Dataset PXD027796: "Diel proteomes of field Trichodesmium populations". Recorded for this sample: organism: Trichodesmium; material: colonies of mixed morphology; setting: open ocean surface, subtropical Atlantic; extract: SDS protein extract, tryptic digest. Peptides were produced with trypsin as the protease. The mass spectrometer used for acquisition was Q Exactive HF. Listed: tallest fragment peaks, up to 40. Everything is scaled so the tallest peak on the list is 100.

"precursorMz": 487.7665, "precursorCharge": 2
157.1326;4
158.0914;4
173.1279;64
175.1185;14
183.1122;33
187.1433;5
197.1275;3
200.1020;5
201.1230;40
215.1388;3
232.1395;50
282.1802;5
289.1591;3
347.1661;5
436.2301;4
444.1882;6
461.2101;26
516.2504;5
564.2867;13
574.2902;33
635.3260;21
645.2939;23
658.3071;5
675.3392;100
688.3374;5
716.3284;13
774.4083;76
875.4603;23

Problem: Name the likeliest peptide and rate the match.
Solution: VTVTLNDGR, probability 99%

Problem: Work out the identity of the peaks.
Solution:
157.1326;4 [none]
158.0914;4 [y1-NH3]
173.1279;64 [a2]
175.1185;14 [y1]
183.1122;33 [b2-H2O]
187.1433;5 [TL-CO internal]
197.1275;3 [TL-H2O internal]
200.1020;5 [none]
201.1230;40 [b2]
215.1388;3 [TL internal]
232.1395;50 [y2]
282.1802;5 [b3-H2O]
289.1591;3 [none]
347.1661;5 [y3]
436.2301;4 [none]
444.1882;6 [none]
461.2101;26 [y4]
516.2504;5 [none]
564.2867;13 [none]
574.2902;33 [y5]
635.3260;21 [none]
645.2939;23 [none]
658.3071;5 [y6-NH3]
675.3392;100 [y6]
688.3374;5 [none]
716.3284;13 [none]
774.4083;76 [y7]
875.4603;23 [y8]

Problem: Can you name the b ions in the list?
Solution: b2.

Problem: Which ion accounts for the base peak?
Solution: The m/z 675.3392 peak is y6, meaning the last 6 residues (TLNDGR), charge 1+.